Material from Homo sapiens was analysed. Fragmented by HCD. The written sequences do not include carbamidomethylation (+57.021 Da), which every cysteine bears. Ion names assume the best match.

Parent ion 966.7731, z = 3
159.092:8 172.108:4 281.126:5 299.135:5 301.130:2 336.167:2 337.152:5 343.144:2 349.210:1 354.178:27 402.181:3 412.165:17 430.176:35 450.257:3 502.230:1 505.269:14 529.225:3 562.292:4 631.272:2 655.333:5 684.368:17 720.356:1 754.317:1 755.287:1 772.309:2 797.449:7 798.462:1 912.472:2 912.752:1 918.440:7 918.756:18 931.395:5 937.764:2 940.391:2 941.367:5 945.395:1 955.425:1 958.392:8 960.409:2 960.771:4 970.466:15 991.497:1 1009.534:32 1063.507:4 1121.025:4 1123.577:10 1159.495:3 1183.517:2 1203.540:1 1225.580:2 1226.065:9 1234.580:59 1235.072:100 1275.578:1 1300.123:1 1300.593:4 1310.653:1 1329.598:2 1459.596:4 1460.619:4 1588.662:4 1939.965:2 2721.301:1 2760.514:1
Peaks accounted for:
y3: 349.21
y4: 450.26
y6: 684.37
y7: 797.45
y8: 912.47
y9: 1009.53
y9++: 505.27
y10: 1123.58
y10++: 562.29
y11++: 655.33
y16++: 970.47
y17++: 1063.51
y20++: 1234.58
b4: 299.14
b5: 430.18
b8: 772.31
b9: 958.39
b11: 1183.52
b14: 1588.66
y20-H2O++: 1225.58
y20-NH3++: 1226.07
b4-H2O: 281.13
b5-H2O: 412.17
b8-NH3: 755.29
b9-H2O: 940.39
b9-NH3: 941.37
a5: 402.18
p-NH3+++: 960.77
internal NW: 301.13
internal PHT: 336.17
internal PMN: 343.14
internal PQFE: 502.23
internal PMNW: 529.23
internal PQFEE: 631.27
Imm-W: 159.09
y20++ isotope: 1235.07
Candidate: SGPGMPMNWPQFEEWNPDLPHTTTK picked at isotope +1
Chance of being right: 0.90
Lower-ranked matches: none found
Mods: none
Elemental formula: C130H185N33O39S2
Theoretical neutral mass: 2896.2949 Da
Source protein: Protein kinase C and casein kinase substrate in neurons protein 1 (PACSIN1, Q9BY11)
Taxon: Homo sapiens
Residues the ladder does not order: S1-G4, P6-N8, P10-Q11, F12-E14, P20-H21, T23-K25